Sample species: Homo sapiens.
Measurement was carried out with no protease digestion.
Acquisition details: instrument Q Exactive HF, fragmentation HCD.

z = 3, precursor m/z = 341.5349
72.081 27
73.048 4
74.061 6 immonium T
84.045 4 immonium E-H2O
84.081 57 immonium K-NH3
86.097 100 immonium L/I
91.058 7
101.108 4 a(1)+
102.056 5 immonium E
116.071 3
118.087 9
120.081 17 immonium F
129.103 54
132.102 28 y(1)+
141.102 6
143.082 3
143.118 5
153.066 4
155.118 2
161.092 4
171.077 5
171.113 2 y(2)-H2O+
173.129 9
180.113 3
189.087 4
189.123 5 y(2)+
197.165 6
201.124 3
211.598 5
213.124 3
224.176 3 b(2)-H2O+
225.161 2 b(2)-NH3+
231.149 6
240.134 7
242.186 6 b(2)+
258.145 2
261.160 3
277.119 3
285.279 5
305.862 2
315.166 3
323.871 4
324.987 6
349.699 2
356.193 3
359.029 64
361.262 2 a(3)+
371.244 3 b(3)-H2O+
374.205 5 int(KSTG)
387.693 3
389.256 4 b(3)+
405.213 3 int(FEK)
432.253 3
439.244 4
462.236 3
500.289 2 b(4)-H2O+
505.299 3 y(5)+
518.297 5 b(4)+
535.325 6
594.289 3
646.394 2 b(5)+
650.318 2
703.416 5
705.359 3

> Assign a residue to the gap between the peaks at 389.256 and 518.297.
gap=129.041; residue=glutamate (E); residue mass=129.043

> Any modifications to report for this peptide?
None to report.

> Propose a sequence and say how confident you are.
KLFEKSTGL
Certainty: very strong